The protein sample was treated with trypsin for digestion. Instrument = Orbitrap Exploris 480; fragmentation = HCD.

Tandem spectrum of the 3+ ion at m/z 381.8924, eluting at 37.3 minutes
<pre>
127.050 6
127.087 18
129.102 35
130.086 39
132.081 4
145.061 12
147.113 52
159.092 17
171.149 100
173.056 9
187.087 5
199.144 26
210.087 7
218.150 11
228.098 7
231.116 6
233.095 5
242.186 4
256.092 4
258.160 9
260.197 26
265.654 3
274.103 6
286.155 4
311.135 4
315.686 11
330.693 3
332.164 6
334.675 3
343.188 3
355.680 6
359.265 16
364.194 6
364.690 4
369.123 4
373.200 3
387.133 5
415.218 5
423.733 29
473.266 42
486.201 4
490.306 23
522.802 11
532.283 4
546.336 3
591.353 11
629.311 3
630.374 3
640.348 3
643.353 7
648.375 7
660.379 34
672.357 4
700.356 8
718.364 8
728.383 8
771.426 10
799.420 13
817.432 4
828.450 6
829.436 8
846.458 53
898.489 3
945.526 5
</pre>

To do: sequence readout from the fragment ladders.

Precursor m/z 381.8924 at 3+ works out to 1142.655 Da neutral mass.

y ladder from the C-terminus, baseline water + proton = 19.018:
y1 147.113: +128.095 = K
y2 218.150: +71.037 = A
y(n) 546.336: +328.186 = unidentified residues
y(n) 660.379: +114.043 = N
y(n) 846.458: +186.079 = W
y(n) 945.526: +99.068 = V
The gap from the last y ion to the whole peptide (MH+) is 198.14, which corresponds to possibly V + V

Putting the steps together: {198.14}VWN{328.186}AK. This is not a full sequence.

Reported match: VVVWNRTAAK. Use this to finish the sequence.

- VV: calculated 198.137, observed 198.14
- RTA: calculated 328.186, observed 328.186
Calculated mass 1142.656 Da; observed 1142.655 Da.

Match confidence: almost certain, 99%
Peak assignments: 129.102 y1-H2O+, 130.086 y1-NH3+, 147.113 y1+, 159.092 imm. W, 171.149 a2+, 199.144 b2+, 218.150 y2+, 258.160 int VW-CO, 286.155 int VW, 330.693 y6++, 415.218 y7-NH3++, 423.733 y7++, 473.266 y8++, 522.802 y9++, 546.336 y5+, 643.353 y6-NH3+, 660.379 y6+, 828.450 y7-H2O+, 829.436 y7-NH3+, 846.458 y7+, 945.526 y8+